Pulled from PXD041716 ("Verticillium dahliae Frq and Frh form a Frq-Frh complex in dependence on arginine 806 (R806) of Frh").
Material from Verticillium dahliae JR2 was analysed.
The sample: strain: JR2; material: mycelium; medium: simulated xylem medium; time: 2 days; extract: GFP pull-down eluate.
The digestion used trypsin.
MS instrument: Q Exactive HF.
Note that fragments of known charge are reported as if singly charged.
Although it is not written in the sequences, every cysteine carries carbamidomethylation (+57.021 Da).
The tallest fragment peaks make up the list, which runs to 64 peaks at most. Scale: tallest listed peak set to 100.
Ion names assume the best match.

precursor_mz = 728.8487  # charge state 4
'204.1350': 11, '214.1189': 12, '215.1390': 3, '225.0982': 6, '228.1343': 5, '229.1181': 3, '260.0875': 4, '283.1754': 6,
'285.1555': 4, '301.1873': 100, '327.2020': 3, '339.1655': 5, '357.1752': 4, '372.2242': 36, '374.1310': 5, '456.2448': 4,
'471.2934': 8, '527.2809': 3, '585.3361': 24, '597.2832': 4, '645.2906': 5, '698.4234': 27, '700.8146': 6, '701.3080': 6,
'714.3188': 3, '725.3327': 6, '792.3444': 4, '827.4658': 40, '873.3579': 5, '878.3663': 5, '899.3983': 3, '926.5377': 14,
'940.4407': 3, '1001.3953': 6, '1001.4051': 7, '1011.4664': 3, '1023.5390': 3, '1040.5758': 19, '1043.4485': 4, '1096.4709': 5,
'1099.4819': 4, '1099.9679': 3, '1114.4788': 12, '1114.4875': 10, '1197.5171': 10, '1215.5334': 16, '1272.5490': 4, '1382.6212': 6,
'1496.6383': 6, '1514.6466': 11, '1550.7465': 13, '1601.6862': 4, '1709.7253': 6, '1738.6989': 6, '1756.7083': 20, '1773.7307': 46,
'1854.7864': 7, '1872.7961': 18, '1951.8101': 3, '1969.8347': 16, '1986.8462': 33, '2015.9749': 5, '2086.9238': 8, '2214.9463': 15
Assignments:
y(2)	204.1350
y(3)	301.1873
y(4)	372.2242
y(5)	471.2934
y(6)	585.3361
y(7)	698.4234
y(8)	827.4658
y(9)	926.5377
y(10)	1040.5758
b(7)	873.3579
b(8)	1001.3953
b(9)	1114.4875
b(10)	1215.5334
b(11)	1272.5490
b(12)^2	700.8146
b(13)	1514.6466
b(14)	1601.6862
b(16)	1773.7307
b(17)	1872.7961
b(18)	1986.8462
b(19)^2	1043.4485
b(20)	2214.9463
y(3)-H2O	283.1754
y(10)-NH3	1023.5390
b(9)-H2O	1096.4709
b(10)-H2O	1197.5171
b(12)-H2O	1382.6212
b(13)-H2O	1496.6383
b(14)-H2O^2	792.3444
b(16)-NH3	1756.7083
b(16)-H2O^2	878.3663
b(17)-H2O	1854.7864
b(18)-NH3	1969.8347
b(20)-NH3^2	1099.4819
a(2)	225.0982
int VN	214.1189
int LT	215.1390
int IN	228.1343
int VE	229.1181
int SGD	260.0875
int NVA	285.1555
int INV	327.2020
int EIN-H2O	339.1655
int EIN	357.1752
int NSGD	374.1310
int NVEI	456.2448
Potential peptides:
#1 N[Deamidated]HKEEM[Oxidation]SQLTGQNSGDVNVEINVAPGK	highly likely
Modified residues: deamidation on N1 and oxidation on M6; Molecular formula: C119H194N36O47S; Calculated monoisotopic mass: 2911.3618 Da; Intensity explained: 86%; Bonds covered: 18 of 26; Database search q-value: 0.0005; Organism: Homo sapiens; Order not fixed by the main ion series: N1-S7, G15-D16, G26-K27